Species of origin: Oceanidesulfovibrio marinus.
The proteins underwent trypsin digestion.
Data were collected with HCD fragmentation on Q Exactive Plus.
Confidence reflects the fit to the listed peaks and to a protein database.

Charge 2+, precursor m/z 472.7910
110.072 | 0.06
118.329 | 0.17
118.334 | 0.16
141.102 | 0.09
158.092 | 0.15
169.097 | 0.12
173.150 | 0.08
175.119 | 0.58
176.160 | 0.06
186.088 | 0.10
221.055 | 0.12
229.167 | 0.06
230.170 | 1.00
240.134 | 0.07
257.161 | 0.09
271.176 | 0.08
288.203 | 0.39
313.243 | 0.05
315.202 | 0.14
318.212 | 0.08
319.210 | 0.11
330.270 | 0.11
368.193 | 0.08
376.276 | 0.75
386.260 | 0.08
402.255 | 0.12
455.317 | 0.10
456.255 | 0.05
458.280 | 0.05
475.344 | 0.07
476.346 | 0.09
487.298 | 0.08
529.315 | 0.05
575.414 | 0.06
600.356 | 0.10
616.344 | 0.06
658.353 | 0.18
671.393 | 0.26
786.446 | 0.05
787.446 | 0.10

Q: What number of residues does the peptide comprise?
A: Length: 7 residues.

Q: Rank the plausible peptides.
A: [+229.1629]-VEAAAVR
Confidence: 0.99
Not ruled out: n/a

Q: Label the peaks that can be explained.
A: intact tag at 230.170, y1 at 175.119, b5 at 671.393, y1-NH3 at 158.092, b4 at 600.356, y2-NH3 at 257.161, y5 at 487.298, y6 at 616.344, b3 at 529.315, b2 at 458.280

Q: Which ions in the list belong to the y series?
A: y1, y5 and y6.

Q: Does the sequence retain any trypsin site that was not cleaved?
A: Zero missed sites.

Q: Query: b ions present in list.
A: b2, b3, b4 and b5.

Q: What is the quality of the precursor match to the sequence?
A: theoretical_mz=472.7900; error=+2.2 ppm.